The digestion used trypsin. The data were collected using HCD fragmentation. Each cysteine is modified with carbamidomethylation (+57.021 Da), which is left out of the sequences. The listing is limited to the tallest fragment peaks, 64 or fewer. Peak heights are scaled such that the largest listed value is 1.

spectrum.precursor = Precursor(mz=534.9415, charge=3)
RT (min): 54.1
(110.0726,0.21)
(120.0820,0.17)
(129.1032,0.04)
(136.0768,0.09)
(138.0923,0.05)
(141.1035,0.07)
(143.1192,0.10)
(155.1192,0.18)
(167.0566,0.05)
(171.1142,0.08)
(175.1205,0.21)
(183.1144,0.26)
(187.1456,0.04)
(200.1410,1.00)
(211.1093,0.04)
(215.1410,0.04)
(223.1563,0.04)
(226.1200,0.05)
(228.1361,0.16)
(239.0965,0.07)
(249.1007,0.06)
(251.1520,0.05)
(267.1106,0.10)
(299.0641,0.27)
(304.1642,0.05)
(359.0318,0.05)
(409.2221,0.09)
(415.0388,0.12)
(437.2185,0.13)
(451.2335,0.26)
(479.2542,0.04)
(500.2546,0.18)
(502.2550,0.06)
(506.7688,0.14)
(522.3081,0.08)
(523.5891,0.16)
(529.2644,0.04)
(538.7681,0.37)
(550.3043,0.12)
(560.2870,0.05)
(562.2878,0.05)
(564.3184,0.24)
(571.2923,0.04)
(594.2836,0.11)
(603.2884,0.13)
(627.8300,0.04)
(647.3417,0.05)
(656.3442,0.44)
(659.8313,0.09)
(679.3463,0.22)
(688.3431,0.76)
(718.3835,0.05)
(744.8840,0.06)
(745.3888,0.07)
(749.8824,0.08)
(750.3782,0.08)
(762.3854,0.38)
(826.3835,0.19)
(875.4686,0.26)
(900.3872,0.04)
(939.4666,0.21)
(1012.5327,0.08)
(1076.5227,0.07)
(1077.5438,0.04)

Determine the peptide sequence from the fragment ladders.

The precursor appears at m/z 534.9415 with charge 3+; its neutral mass is 1601.803 Da.

The y series goes from the C-terminus, and its starting value is water plus a proton (19.018):
y1 175.1205: +156.1027 = R
y2 304.1642: +129.0437 = E
y3 451.2335: +147.0693 = F
y4 564.3184: +113.0849 = L/I
y5 679.3463: +115.0279 = D
y6 826.3835: +147.0372 = M(+15.99)
y7 939.4666: +113.0831 = L/I
y8 1076.5227: +137.0561 = H
What is left from the last y ion to MH+: 526.29 = a gap (residues unknown)

Together the steps give [gap 526.29]HLM[+15.9949]DLFER, with each open stretch written as its mass. Leu and Ile weigh the same, so both are written L.

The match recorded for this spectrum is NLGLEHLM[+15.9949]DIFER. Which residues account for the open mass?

526.29: NLGLE, 526.275 by calculation
Calculated mass 1601.787 Da; observed 1601.803 Da.

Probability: 0.99
Peaks accounted for:
- Imm-H, 110.0726
- Imm-F, 120.0820
- int LG-CO, 143.1192
- int LG, 171.1142
- y1, 175.1205
- a2, 200.1410
- b2-NH3, 211.1093
- int HL-CO, 223.1563
- y3++, 226.1200
- b2, 228.1361
- int EH-H2O, 249.1007
- int HL, 251.1520
- int EH, 267.1106
- y2, 304.1642
- int GLEH, 437.2185
- y3, 451.2335
- y8-CH4SO++, 506.7688
- precursor-NH3+++, 529.2644
- y8++, 538.7681
- y4, 564.3184
- y9-CH4SO++, 571.2923
- y9-H2O++, 594.2836
- y9++, 603.2884
- y10-CH4SO++, 627.8300
- y11-CH4SO++, 656.3442
- y10++, 659.8313
- y5, 679.3463
- y11++, 688.3431
- y12++, 744.8840
- y12++ isotope, 745.3888
- y6-CH4SO, 762.3854
- y6, 826.3835
- y7-CH4SO, 875.4686
- y7, 939.4666
- y8-CH4SO, 1012.5327
- y8, 1076.5227